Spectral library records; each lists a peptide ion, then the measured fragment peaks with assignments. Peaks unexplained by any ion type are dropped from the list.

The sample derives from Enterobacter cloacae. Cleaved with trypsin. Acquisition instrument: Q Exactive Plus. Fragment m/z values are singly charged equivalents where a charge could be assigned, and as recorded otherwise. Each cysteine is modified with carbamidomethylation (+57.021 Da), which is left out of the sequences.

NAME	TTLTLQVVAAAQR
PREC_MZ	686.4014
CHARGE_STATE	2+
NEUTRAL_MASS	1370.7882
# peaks
#1 101.072;0.12 "imm(Q)"
#2 171.113;0.05 "internal-VA"
#3 175.119;0.18 "y1"
#4 185.092;0.17 "b2-H2O"
#5 187.145;0.10 "internal-TL-CO"
#6 197.128;0.07 "internal-TL-H2O"
#7 203.103;0.20 "b2"
#8 215.139;0.17 "internal-TL"
#9 228.135;0.07 "internal-QV"
#10 242.150;0.07 "internal-LQ"
#11 270.182;0.06 "internal-VVA"
#12 298.176;0.32 "b3-H2O"
#13 316.187;0.07 "b3"
#14 343.197;0.05 "internal-TLQ"
#15 374.215;0.08 "y3"
#16 399.224;0.24 "b4-H2O"
#17 417.235;0.15 "b4"
#18 445.252;0.19 "y4"
#19 512.309;0.07 "b5-H2O"
#20 516.290;0.37 "y5"
#21 615.359;0.65 "y6"
#22 640.369;0.05 "b6-H2O"
#23 714.427;0.65 "y7"
#24 825.459;0.11 "y8-NH3"
#25 842.485;1.00 "y8"
#26 955.568;0.54 "y9"
#27 1056.617;0.51 "y10"
#28 1169.701;0.12 "y11"
How sure: 99%

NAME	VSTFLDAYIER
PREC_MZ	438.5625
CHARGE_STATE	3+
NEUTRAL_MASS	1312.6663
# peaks
#1 102.056;0.06 "imm(E)"
#2 112.088;0.02 "imm(R-NH3)"
#3 120.081;0.37 "imm(F)"
#4 136.076;1.00 "imm(Y)"
#5 158.092;0.04 "y1-NH3"
#6 159.113;0.09 "a2"
#7 171.077;0.02 "internal-ST-H2O"
#8 175.119;0.46 "y1"
#9 187.108;0.07 "b2"
#10 189.087;0.02 "internal-ST"
#11 207.114;0.05 "internal-AY-CO"
#12 209.127;0.05 "y3^2+"
#13 215.139;0.04 "internal-IE-CO"
#14 221.129;0.19 "internal-TF-CO"
#15 229.119;0.05 "internal-LD"
#16 233.166;0.07 "internal-FL-CO"
#17 235.108;0.02 "internal-AY"
#18 243.135;0.04 "internal-IE"
#19 249.124;0.09 "internal-TF"
#20 261.160;0.05 "internal-FL"
#21 270.146;0.16 "b3-H2O"
#22 286.150;0.04 "y2-H2O"
#23 287.136;0.09 "y2-NH3"
#24 290.659;0.06 "y4^2+"
#25 304.163;0.36 "y2"
#26 318.145;0.12 "internal-STF-H2O"
#27 336.155;0.04 "internal-STF"
#28 376.188;0.04 "internal-FLD"
#29 400.220;0.07 "y3-NH3"
#30 417.248;1.00 "y3"
#31 431.229;0.02 "y7-H2O^2+"
#32 435.223;0.03 "b4"
#33 449.241;0.02 "internal-STFL"
#34 580.310;0.63 "y4"
#35 651.348;0.28 "y5"
#36 748.366;0.02 "y6-H2O"
#37 766.374;0.23 "y6"
#38 879.456;0.05 "y7"
How sure: 99%

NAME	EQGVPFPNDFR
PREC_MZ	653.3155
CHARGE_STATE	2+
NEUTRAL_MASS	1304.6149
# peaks
#1 102.055;0.02 "a1"
#2 120.081;0.08 "imm(F)"
#3 175.119;0.06 "y1"
#4 212.103;0.02 "internal-PN"
#5 217.134;0.04 "internal-PF-CO"
#6 240.098;0.13 "b2-H2O"
#7 245.130;0.03 "internal-PF"
#8 258.108;0.05 "b2"
#9 297.120;0.26 "b3-H2O"
#10 315.130;0.13 "b3"
#11 322.188;0.17 "y2"
#12 386.202;0.04 "a4"
#13 396.185;0.02 "b4-H2O"
#14 414.197;0.03 "b4"
#15 631.287;0.03 "y5-NH3"
#16 648.310;0.15 "y5"
#17 795.375;0.02 "y6"
#18 875.404;0.03 "y7-NH3"
#19 892.432;1.00 "y7"
#20 991.495;0.03 "y8"
#21 1048.522;0.11 "y9"
How sure: 99%